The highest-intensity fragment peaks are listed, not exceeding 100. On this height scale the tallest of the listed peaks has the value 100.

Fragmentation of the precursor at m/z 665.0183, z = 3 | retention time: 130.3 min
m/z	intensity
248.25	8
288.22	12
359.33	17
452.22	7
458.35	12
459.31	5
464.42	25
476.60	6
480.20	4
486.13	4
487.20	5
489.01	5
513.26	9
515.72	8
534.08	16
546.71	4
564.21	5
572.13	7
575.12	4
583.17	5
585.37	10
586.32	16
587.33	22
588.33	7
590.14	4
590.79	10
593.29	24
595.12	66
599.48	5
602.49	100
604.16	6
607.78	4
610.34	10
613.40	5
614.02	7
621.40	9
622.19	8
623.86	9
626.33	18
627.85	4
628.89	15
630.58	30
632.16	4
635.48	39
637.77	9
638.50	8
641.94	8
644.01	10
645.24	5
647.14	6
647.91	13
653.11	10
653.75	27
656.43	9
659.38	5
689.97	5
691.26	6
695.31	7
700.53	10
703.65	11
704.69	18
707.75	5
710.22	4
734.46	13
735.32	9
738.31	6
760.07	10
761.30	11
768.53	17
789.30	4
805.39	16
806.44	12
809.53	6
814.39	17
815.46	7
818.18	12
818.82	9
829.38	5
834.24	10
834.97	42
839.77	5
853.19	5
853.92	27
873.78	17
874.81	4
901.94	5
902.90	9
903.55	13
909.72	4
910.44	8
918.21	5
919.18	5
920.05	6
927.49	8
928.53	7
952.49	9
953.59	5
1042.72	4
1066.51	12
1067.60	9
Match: (tmt)-ANAVDNLNM(ox)AFEVALR
Probability correct: 99%
Mods: a TMT 6/10/11-plex tag on the N-terminus and oxidation on M9 | Calculated mass: 1992.0302 Da | Precursor mass error: +1.5 ppm | Cleavages seen: 11 of 15 | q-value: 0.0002 | Protein's organism: Paratrimastix pyriformis | Observed mass: 1992.033 Da | Residues the ladder does not order: A1-V4, L15-R16
Peaks accounted for:
y2: 288.22
y3: 359.33
y4: 458.35
y5: 587.33
y6: 734.46
y7: 805.39
y8: 952.49
y9: 1066.51
y9^2+: 534.08
y10^2+: 590.79
b4: 585.37
b5: 700.53
b6: 814.39
b7: 927.49
b9^2+: 595.12
b10^2+: 630.58
b12^2+: 768.53
b13^2+: 818.18
b14^2+: 853.92
b10-H2O^2+: 621.40
b15^2+ or b7-NH3: 910.44
y5 iso1: 588.33
b6 iso1: 815.46
y8 iso1: 953.59
y9 iso1: 1067.60

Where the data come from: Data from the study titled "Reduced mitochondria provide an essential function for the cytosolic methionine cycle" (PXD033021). Species: Paratrimastix pyriformis. The sample: material: cells; tmt channels: differential centrifugation subcellular fractions (LOPIT). Peptides were generated by digestion with trypsin. Instrument used: Orbitrap Fusion. Fragmentation used: CID. Expect fragment mass errors of up to 0.5 m/z.